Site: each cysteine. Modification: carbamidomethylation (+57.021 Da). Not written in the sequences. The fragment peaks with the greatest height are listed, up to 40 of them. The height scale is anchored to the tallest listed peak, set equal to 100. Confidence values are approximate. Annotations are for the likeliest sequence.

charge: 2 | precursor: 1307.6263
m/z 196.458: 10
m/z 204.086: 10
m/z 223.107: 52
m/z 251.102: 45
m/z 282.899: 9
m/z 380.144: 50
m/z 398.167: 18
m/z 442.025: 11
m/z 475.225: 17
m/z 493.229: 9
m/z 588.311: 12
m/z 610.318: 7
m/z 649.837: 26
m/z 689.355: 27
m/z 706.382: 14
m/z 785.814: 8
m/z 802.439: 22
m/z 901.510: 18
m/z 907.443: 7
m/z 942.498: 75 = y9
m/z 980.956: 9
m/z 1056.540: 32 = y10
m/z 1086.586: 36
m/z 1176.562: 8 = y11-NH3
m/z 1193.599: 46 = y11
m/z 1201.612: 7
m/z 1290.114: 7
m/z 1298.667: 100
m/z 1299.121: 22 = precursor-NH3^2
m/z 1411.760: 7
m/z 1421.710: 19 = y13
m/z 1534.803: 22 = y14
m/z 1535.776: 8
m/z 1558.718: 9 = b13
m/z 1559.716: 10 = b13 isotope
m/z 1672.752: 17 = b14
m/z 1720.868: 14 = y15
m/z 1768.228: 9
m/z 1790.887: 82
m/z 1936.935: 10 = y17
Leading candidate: FVESNTSEWLDIHNPATNEVVGR
Confidence: probable
PTMs: none
Calculated monoisotopic mass: 2613.2459 Da
Error: -3.0 ppm
Protein match: Methylmalonate-semialdehyde/malonate-semialdehyde dehydrogenase [acylating], mitochondrial (ALDH6A1, A0A671YPH3)
Protein positions: 38-60
Precursor neutral mass: 2613.238 Da
Order not shown by the fragments: F1-T6, S7-E8, D11-I12, P15-R23

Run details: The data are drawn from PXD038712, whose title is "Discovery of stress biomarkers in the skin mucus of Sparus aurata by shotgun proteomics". Sample source (organism): Sparus aurata. The sample: material: skin mucus; treatment: hypoxia. Proteins were proteolysed with trypsin. The instrument used was Q Exactive.